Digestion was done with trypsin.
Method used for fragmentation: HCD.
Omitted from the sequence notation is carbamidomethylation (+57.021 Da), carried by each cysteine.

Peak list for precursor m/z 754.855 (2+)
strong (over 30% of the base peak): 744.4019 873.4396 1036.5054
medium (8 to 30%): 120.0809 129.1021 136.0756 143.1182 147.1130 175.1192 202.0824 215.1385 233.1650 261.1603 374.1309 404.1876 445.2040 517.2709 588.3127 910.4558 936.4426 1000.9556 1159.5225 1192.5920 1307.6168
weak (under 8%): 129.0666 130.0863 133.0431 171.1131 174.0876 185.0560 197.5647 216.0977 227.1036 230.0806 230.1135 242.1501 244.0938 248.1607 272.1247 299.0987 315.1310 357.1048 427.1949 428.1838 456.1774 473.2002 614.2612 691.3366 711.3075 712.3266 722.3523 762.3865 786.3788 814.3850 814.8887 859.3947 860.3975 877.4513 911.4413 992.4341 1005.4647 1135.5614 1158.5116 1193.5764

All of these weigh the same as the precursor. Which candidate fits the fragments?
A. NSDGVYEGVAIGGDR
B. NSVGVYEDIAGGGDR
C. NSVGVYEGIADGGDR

Option A, NSDGVYEGVAIGGDR. Ion matches (b and y): 14 for A, 5 for B and 5 for C.

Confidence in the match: very strong
Fragment ions:
  136.08 imm(Y)
  143.12 internal VA-CO
  171.11 internal VA
  174.09 a2
  175.12 y1
  185.06 b2-NH3
  202.08 b2
  242.15 internal AIG
  272.12 internal DGV
  299.10 b3-H2O
  357.10 b4-NH3
  374.13 b4
  404.19 y4
  445.20 a5
  456.18 b5-NH3
  473.20 b5
  517.27 y5
  588.31 y6
  744.40 y8
  873.44 y9
  992.43 b10
  1036.51 y10
  1135.56 y11
  1192.59 y12
  1307.62 y13